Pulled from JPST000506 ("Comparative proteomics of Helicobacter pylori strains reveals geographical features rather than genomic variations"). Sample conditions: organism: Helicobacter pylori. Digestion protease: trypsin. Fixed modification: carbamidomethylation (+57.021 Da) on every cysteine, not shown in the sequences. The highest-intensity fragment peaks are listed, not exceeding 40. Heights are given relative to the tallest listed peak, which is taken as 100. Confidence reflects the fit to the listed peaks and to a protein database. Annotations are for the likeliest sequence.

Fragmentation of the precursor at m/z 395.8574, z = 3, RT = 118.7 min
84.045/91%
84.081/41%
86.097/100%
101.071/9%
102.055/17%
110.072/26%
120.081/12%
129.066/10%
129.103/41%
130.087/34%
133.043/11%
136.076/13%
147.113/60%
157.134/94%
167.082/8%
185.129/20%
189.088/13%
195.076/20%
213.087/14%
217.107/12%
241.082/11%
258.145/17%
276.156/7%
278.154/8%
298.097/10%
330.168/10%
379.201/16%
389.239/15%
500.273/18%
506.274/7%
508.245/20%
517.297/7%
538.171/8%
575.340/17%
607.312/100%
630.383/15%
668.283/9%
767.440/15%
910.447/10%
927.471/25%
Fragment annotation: 86.097 L/I immonium, 84.045 E-H2O immonium, 147.113 y1, 84.081 K-NH3 immonium, 129.103 y1-H2O, 130.087 y1-NH3, 110.072 H immonium, 927.471 y7, 500.273 y4-NH3, 102.055 a1, 258.145 y2-H2O, 767.440 y6, 389.239 y3, 630.383 y5, 241.082 b2-H2O, 133.043 C(cam) immonium, 910.447 y7-NH3, 101.071 Q immonium, 538.171 b4-H2O, 517.297 y4, 276.156 y2
Suggested sequence: EECHLQLEK - secure, 99%
Precursor error: +0.7 ppm
Matched intensity: 58%
Backbone bonds with an ion: 7 of 8
Precursor neutral mass: 1184.550 Da